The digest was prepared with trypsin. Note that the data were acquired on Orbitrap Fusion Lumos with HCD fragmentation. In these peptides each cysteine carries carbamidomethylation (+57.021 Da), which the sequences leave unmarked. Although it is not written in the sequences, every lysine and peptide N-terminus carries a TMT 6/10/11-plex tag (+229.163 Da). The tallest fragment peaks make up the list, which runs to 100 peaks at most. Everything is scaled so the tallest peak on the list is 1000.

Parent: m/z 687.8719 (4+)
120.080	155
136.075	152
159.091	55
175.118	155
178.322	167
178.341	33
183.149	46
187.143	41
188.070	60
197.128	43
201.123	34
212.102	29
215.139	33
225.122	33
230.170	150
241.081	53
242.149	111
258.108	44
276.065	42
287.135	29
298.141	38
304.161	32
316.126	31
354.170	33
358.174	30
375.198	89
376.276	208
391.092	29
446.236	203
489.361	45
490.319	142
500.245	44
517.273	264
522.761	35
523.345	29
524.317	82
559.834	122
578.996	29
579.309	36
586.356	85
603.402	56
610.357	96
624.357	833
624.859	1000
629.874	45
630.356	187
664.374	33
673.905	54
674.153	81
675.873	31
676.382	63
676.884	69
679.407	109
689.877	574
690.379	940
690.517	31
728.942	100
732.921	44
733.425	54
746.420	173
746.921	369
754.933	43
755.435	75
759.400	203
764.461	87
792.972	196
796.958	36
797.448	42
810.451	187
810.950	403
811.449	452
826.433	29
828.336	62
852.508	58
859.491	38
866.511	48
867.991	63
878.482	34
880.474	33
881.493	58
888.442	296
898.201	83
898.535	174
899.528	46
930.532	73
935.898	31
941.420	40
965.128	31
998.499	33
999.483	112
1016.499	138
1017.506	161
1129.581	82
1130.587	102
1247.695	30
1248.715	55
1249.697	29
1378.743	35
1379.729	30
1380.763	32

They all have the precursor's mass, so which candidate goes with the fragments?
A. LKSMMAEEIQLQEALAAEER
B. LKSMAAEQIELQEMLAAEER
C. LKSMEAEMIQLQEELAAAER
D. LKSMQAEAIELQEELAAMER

LKSMEAEMIQLQEELAAAER, choice C. Compare the matched b and y ions: 11 for A, 2 for B, 18 for C and 2 for D.

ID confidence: 99%
Explained peaks:
175.118 y1
304.161 y2
375.198 y3
446.236 y4
517.273 y5
630.356 y6
759.400 y7
888.442 y8
1016.499 y9
1129.581 y10
524.317 b5++
559.834 b6++
1247.695 b7
624.357 b7++
1378.743 b8
689.877 b8++
746.420 b9++
810.451 b10++
287.135 y2-NH3
358.174 y3-NH3
500.245 y5-NH3
999.483 y9-NH3
230.170 intact tag
624.859 b7++ iso1
690.379 b8++ iso1
1017.506 y9 iso1
1130.587 y10 iso1